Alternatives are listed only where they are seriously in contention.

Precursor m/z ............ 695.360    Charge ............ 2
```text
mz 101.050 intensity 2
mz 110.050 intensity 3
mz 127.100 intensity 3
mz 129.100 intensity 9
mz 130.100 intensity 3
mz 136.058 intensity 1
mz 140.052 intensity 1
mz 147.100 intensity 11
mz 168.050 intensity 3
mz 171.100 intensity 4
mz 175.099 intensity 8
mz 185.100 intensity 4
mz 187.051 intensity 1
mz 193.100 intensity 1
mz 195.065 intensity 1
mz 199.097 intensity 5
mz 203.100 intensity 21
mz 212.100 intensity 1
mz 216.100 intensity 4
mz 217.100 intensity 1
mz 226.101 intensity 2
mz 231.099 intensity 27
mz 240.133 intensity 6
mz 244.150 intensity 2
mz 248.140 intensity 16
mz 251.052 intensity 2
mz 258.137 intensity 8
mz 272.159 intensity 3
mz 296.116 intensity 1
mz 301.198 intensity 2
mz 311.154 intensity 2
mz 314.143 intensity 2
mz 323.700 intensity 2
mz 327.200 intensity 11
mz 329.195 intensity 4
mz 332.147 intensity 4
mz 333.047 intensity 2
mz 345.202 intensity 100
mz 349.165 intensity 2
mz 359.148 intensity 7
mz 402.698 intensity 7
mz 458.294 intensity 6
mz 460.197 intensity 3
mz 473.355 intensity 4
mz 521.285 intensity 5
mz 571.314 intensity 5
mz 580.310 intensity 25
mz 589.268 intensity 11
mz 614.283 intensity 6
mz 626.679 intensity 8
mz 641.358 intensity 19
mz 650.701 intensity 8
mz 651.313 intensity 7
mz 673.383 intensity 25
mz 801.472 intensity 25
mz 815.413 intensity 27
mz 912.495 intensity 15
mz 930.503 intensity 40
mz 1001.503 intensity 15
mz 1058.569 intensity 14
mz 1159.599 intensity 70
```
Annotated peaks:
  1159.60 y10
  930.50 y8
  231.10 b2
  580.31 y10++
  673.38 y6
  801.47 y7
  203.10 a2
  912.50 y8-H2O
  1058.57 y9
  327.20 y3-H2O
  129.10 y1-H2O
  458.29 y4
  571.31 y10-H2O++
  521.29 y9-NH3++
  332.15 b3
  460.20 b4
Best candidate: TETQEKNTLPTK, 99%
Molecular formula: C58H100N16O23
Bond coverage: 6 of 11
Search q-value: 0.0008
Protein: Thymosin beta-10 (TMSB10, P63313)
Location: 21-32
Protein's organism: Homo sapiens
Measured neutral mass: 1388.705 Da

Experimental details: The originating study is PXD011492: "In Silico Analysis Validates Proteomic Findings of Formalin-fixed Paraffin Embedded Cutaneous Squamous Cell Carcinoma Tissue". The origin of the sample is Homo sapiens. Sample details: material: skin tissue, formalin-fixed paraffin-embedded, laser-capture microdissected; clinical group: cutaneous squamous cell carcinoma tumor. Proteins were subjected to digestion with trypsin. The measurements were made on LTQ Orbitrap.